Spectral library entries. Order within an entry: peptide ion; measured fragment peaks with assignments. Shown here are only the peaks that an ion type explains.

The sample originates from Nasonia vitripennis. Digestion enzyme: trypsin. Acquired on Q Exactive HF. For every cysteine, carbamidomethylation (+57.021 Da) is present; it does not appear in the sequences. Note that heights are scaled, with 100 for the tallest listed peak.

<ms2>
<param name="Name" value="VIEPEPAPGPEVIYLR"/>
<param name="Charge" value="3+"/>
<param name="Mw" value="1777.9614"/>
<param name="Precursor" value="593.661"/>
<x>136.076 141.102 155.081 169.097 175.119 185.165 199.108 209.091 213.160 227.102 288.201 324.154 326.174 342.202 381.175 395.191 445.261 451.266 480.246 522.297 549.264 564.350 568.298 663.420 736.387 792.463 889.514 946.535 1043.586 1211.680</x>
<I>75.8 13.9 19.8 18.0 47.0 78.8 28.4 9.9 52.6 81.9 12.2 14.0 11.1 20.4 22.4 37.3 55.7 34.4 12.3 100.0 10.6 61.3 27.1 53.3 19.7 24.6 45.7 63.3 88.0 14.4</I>
<assignment>"Y immonium" "internal PA-CO" "internal PG" "internal PA" "y1" "a2" "internal EP-CO" "internal EP-H2O" "b2" "internal EP" "y2" "internal PEP" "internal PEV" "b3" "internal PGPE" "internal PEPA" "y7²⁺" "y3" "internal PGPEV" "y9²⁺" "internal PEPAPG" "y4" "b5" "y5" "b7" "y6" "y7" "y8" "y9" "y11"</assignment>
</ms2>
How sure: high

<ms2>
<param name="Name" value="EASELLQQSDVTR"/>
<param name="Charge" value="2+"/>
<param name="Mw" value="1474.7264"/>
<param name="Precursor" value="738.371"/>
<x>102.055 173.092 175.119 183.076 199.071 201.087 201.122 217.081 242.148 243.133 270.108 276.164 288.118 330.165 375.238 399.150 417.158 490.262 512.234 530.240 577.293 625.317 643.328 705.352 815.399 816.385 833.410 929.463 946.494 1059.575 1188.615 1275.648</x>
<I>12.6 12.4 28.1 10.8 19.5 18.0 8.7 31.2 8.9 10.1 16.5 19.0 9.4 25.7 15.8 40.4 16.4 12.4 22.7 15.6 39.3 8.4 8.0 62.2 12.0 33.1 100.0 8.0 96.3 41.2 11.8 13.5</I>
<assignment>"a1" "a2" "y1" "b2-H2O" "internal SE-H2O" "b2" "internal VT" "internal SE" "internal LQ" "internal EL" "b3-H2O" "y2" "b3" "internal SEL" "y3" "b4-H2O" "b4" "y4" "b5-H2O" "b5" "y5" "b6-H2O" "b6" "y6" "y7-H2O" "y7-NH3" "y7" "y8-NH3" "y8" "y9" "y10" "y11"</assignment>
</ms2>
How sure: high

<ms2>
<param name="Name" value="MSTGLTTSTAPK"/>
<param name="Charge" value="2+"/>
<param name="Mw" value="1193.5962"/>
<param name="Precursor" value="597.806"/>
<x>84.081 86.097 104.053 129.102 130.086 147.113 159.077 171.076 189.087 191.085 201.069 215.139 219.080 226.155 244.165 302.116 479.764 503.284 604.329 705.377 818.465 976.531 1063.564</x>
<I>30.6 100.0 61.7 69.1 10.7 21.9 10.1 8.9 9.6 29.4 8.0 17.0 20.3 15.2 66.7 15.8 20.3 8.6 20.7 60.0 11.6 26.3 20.3</I>
<assignment>"K-NH3 immonium" "L/I immonium" "M immonium" "y1-H2O" "y1-NH3" "y1" "internal TG" "internal ST-H2O" "internal ST" "a2" "b2-H2O" "internal LT" "b2" "y2-H2O" "y2" "b3-H2O" "y10-H2O²⁺" "y5" "y6" "y7" "y8" "y10" "y11"</assignment>
</ms2>
How sure: high

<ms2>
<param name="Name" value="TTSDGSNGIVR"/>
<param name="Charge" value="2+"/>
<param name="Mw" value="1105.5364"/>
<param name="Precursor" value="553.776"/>
<x>86.097 171.113 175.106 185.092 189.086 202.084 203.066 203.102 272.124 274.186 387.271 443.719 444.289 558.333 645.367 702.389 817.417 886.435 904.447</x>
<I>15.4 9.9 77.4 21.5 7.6 2.3 7.0 53.8 14.2 8.1 2.3 2.5 16.1 11.1 11.8 52.1 34.8 3.5 100.0</I>
<assignment>"L/I immonium" "internal GI" "a2" "b2-H2O" "internal TS" "internal SN" "internal SD" "b2" "b3-H2O" "y2" "y3" "y9-H2O²⁺" "y4" "y5" "y6" "y7" "y8" "y9-H2O" "y9"</assignment>
</ms2>
How sure: high

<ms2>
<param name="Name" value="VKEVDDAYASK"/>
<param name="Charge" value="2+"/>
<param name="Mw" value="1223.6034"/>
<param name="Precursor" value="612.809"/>
<x>129.102 130.087 136.076 147.113 159.077 211.144 228.170 234.144 305.182 339.201 357.212 468.244 539.281 554.279 563.273 604.300 654.307 769.333 868.401 997.445</x>
<I>100.0 2.9 1.2 6.7 2.9 1.6 14.6 7.8 6.5 1.7 10.4 5.7 5.0 3.2 20.2 3.0 5.5 12.1 18.7 39.0</I>
<assignment>"y1-H2O" "y1-NH3" "Y immonium" "y1" "internal AS" "b2-NH3" "b2" "y2" "y3" "b3-H2O" "b3" "y4" "y5" "b5-NH3" "y10²⁺" "precursor-NH3²⁺" "y6" "y7" "y8" "y9"</assignment>
</ms2>
How sure: high

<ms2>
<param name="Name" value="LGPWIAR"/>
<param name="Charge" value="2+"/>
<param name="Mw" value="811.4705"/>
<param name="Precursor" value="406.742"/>
<x>70.066 86.097 127.086 143.118 155.081 159.091 171.112 175.119 246.155 256.144 264.649 284.139 321.689 341.159 350.202 359.239 545.318 642.369 699.388</x>
<I>86.0 100.0 12.5 7.5 7.6 6.0 12.2 14.0 10.3 13.2 3.3 12.4 98.3 3.7 7.7 37.0 36.7 10.3 9.0</I>
<assignment>"P immonium" "L/I immonium" "internal GP-CO" "a2" "internal GP" "W immonium" "b2" "y1" "y2" "internal PW-CO" "y4-NH3²⁺" "internal PW" "y5²⁺" "internal GPW" "y6²⁺" "y3" "y4" "y5" "y6"</assignment>
</ms2>
How sure: high